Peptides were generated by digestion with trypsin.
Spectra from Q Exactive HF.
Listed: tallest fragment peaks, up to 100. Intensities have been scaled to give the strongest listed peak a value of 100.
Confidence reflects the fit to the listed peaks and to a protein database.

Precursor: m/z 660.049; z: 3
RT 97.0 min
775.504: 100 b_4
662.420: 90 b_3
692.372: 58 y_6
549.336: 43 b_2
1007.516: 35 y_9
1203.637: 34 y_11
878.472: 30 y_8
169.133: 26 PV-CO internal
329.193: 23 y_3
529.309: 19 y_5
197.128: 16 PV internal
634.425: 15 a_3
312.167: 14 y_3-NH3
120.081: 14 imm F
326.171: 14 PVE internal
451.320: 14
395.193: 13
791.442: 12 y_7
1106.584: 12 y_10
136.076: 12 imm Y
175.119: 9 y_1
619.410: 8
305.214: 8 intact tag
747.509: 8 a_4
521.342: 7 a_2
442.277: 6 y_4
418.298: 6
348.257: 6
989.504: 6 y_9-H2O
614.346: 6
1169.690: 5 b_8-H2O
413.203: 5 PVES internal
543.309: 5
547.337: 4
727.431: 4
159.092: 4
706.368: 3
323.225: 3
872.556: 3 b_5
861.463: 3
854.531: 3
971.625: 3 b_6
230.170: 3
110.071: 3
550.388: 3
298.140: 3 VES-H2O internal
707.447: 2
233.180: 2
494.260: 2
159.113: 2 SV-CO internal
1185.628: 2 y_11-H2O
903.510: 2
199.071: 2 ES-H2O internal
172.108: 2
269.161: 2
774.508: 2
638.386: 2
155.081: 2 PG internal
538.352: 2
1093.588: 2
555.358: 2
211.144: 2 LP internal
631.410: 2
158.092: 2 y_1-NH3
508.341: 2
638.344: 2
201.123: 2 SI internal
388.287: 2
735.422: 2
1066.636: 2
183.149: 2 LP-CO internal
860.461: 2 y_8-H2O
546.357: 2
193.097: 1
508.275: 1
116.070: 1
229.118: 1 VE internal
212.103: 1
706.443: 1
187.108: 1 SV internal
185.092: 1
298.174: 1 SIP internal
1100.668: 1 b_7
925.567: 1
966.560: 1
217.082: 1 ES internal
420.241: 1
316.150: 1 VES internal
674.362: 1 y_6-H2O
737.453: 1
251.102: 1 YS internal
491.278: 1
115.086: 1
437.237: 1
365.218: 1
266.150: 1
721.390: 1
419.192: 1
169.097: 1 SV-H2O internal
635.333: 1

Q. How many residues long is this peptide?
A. 15 residues.

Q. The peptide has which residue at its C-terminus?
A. Arginine, written R.

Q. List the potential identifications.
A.
1) (tmtpro)-PFLLPVESVYSIPGR	99%

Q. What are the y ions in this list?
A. y1, y3, y4, y5, y6, y7, y8, y9, y10 and y11.